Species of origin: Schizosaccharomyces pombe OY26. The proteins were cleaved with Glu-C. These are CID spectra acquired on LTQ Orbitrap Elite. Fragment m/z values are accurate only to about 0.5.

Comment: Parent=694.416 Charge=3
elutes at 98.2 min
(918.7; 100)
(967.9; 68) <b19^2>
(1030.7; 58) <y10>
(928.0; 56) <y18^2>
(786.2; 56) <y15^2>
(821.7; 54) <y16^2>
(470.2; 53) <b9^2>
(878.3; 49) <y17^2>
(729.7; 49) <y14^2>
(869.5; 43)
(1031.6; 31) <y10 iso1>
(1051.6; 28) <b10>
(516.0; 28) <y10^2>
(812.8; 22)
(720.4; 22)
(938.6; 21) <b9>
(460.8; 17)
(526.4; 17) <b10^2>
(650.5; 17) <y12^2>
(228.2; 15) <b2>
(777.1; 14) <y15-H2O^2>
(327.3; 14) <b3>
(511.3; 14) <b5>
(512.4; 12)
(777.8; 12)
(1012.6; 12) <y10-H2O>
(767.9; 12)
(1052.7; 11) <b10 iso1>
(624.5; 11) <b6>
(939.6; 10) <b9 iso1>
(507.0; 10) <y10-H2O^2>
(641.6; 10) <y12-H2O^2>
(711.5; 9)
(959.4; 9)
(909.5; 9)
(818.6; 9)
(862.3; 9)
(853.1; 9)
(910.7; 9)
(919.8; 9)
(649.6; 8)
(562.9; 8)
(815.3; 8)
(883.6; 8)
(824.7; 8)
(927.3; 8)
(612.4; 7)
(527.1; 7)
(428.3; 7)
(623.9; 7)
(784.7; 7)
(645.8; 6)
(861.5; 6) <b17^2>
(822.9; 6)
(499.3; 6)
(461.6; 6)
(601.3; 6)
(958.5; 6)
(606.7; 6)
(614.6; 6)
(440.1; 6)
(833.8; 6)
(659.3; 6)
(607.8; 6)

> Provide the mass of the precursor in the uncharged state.
2080.226 Da [(m/z − 1.00728) × 3].

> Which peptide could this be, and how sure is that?
VQVLALASRLPTGSKLSIVE (99%)

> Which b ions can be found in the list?
b2, b3, b5, b6, b9, b10, b17 and b19.

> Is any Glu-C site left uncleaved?
None present.

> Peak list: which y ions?
y10, y12, y14, y15, y16, y17 and y18.